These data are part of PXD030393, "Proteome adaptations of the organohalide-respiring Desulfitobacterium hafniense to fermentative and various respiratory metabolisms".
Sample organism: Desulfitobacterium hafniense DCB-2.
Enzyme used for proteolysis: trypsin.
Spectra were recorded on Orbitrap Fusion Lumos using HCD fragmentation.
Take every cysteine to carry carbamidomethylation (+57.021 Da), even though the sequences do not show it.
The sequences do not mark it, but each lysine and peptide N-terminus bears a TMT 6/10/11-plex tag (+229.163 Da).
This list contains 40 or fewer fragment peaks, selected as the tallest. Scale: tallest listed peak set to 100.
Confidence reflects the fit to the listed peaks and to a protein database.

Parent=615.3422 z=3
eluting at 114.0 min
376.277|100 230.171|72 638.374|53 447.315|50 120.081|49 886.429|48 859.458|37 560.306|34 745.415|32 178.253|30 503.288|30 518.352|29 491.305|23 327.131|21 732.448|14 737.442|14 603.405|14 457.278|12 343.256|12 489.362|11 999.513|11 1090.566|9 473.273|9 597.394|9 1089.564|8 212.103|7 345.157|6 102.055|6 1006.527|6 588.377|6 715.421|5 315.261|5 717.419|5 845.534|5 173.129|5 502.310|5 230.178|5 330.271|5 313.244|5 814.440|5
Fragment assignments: 102.055 [imm(E)] | 120.081 [imm(F)] | 230.171 [cleaved tag] | 315.261 [a(1)+] | 343.256 [b(1)+] | 376.277 [y(1)+] | 491.305 [y(2)+] | 503.288 [b(2)+] | 588.377 [a(3)+] | 638.374 [y(3)+] | 717.419 [a(4)+] | 737.442 [y(4)+] | 745.415 [b(4)+] | 859.458 [b(5)+] | 1006.527 [b(6)+] | 1089.564 [b(7)-H2O+] | 1090.566 [b(7)-H2O+ isotope]
Best candidate: ICLENFTVFDK (almost certain)
Precursor mass error: +5.0 ppm
From protein: AAA ATPase (Dhaf_0648, B8FVS7)
Position in protein: 6-16
Neutral mass: 1843.005 Da
Order taken from the database: L3-E4
Likely also present: GWSPNDLLENLK (3+, m/z 615.35): 473.273 [b(2)+] | 489.362 [y(2)+] | 560.306 [b(3)+] | 603.405 [y(3)+] | 732.448 [y(4)+] | 845.534 [y(5)+] | 886.429 [b(6)+] | 999.513 [b(7)+]